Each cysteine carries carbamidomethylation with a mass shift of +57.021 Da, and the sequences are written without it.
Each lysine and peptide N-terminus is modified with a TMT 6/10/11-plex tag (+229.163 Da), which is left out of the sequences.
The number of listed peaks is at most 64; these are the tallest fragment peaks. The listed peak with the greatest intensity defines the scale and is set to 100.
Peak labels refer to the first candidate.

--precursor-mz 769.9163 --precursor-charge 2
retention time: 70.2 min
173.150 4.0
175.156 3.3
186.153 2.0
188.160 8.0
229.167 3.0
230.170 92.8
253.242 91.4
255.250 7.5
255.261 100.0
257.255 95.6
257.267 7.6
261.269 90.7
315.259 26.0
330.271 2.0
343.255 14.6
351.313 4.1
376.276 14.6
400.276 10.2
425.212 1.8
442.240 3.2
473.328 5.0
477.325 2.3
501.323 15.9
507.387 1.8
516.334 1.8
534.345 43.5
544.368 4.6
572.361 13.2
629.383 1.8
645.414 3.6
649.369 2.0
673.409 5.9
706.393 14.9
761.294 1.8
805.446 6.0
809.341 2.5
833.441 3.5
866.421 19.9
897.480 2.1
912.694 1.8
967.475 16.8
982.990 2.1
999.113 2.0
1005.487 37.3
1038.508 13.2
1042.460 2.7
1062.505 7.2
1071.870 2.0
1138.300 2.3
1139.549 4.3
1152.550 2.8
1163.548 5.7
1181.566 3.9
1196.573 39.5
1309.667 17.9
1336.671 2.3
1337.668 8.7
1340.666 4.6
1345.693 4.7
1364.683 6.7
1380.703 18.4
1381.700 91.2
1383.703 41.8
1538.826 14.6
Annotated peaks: tag ion at 230.170, a1 at 315.259, b1 at 343.255, y1 at 376.276, b2 at 400.276, a3 at 473.328, y2 at 477.325, b3 at 501.323, y3-H2O at 516.334, y3 at 534.345, a4 at 544.368, b4 at 572.361, a5 at 645.414, y4 at 649.369, b5 at 673.409, y5 at 706.393, a6 at 805.446, b6 at 833.441, y6 at 866.421, y7 at 967.475, b8 at 1005.487, y8 at 1038.508, b9 at 1062.505, y9 at 1139.549, b10 at 1163.548, y10 at 1196.573, precursor at 1538.826
First choice: IGTATCGDGTK - near certain
Modified residues: only the fixed ones
Elemental formula: C58[13C]8H113N15[15N]2O22S
Calculated monoisotopic mass: 1537.8176 Da
Mass error: +0.3 ppm
Backbone bonds with an ion: 10 of 10
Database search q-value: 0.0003
Precursor neutral mass: 1537.818 Da

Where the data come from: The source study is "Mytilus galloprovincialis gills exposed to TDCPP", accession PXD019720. Sample source (organism): Mytilus galloprovincialis. Mediterranean mussels were exposed for 7 and 28 days to seawater (control), an acetone solvent control, or 10 µg/L of the flame retardant TDCPP, and their gill proteomes were compared. Gill protein pools from the six treatments were labelled with TMT 6-plex, with one pool per treatment in each of three multiplexed experiments. Each experiment was split into eight high-pH reversed-phase fractions. Sample details: run type: fraction series; material: gills; mixed conditions: control, solvent control (acetone) and TDCPP 10 µg/L at 7 and 28 days; extract: high pH reversed-phase peptide fraction; fraction: fraction 4. Protease: trypsin. The mass spectrometer was LTQ Orbitrap Elite.